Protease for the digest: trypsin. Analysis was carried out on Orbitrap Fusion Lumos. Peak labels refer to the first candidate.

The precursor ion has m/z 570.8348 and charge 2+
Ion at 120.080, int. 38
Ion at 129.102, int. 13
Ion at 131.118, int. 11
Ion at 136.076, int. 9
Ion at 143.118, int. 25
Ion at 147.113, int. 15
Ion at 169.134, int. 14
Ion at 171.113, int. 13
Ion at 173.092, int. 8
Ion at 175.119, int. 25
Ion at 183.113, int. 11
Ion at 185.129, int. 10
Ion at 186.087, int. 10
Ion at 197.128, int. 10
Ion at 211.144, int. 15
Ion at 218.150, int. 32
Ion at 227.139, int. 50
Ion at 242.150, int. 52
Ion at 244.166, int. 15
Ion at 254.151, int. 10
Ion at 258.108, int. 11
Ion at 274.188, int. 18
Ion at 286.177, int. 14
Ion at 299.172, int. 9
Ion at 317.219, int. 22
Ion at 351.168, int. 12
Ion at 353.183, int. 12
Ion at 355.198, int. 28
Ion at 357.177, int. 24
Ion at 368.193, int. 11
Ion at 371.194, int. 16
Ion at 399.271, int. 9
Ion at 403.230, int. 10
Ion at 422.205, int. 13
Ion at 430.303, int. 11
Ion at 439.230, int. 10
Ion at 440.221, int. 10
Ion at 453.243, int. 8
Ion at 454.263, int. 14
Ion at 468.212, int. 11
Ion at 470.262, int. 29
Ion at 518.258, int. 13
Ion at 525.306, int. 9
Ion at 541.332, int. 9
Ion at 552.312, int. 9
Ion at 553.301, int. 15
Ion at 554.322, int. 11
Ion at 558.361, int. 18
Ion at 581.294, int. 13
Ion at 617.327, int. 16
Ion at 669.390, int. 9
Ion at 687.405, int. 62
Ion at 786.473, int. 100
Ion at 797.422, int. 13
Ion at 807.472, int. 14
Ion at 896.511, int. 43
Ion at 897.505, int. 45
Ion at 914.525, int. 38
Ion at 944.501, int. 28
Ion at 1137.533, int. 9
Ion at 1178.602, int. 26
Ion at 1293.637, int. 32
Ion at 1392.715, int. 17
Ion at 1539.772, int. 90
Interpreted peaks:
  786.473 y7
  687.405 y6
  227.139 b2
  897.505 y8-17
  914.525 y8
  218.150 y2
  470.262 internal LQVE
  355.198 b3
  357.177 internal QVE
  317.219 y3
  558.361 y5
  371.194 internal EQL
  147.113 y1
  454.263 b4
  129.102 y1-18
  353.183 internal EQL-18
  430.303 y4
  669.390 y6-18
  541.332 y5-17
First choice: [+42.0106]-ALQVEQLVAK, 99%
Modifications: acetylation on the N-terminus
Calculated mass: 1139.6550 Da
Share of listed intensity explained: 41%
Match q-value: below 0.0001